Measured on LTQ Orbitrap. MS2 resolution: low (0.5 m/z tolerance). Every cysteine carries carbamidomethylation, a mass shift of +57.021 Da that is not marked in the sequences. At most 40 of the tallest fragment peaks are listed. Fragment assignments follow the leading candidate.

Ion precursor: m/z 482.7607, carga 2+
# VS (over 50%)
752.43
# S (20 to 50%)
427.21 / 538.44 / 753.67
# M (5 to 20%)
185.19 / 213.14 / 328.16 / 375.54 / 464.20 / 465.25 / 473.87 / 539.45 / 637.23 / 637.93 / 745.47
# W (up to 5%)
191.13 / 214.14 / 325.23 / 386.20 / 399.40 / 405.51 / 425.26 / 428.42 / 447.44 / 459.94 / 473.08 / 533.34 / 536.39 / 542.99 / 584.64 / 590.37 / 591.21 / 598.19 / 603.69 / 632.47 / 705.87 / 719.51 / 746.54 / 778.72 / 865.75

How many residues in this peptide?
The peptide has 8 residues.

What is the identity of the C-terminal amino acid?
Arginine [R].

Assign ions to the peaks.
752.43: y6; 538.44: y4; 427.21: b4; 213.14: b2; 473.87: parent-H2O 2+; 185.19: a2; 539.45: y4 isotope; 328.16: b3; 637.23: y5; 590.37: b5; 719.51: b6

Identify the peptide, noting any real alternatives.
1) VLDVYEAR - good, 90%
2) VLDLPLS[+79.9663]K - speculative, 5%
The fragments do not clearly separate these candidates.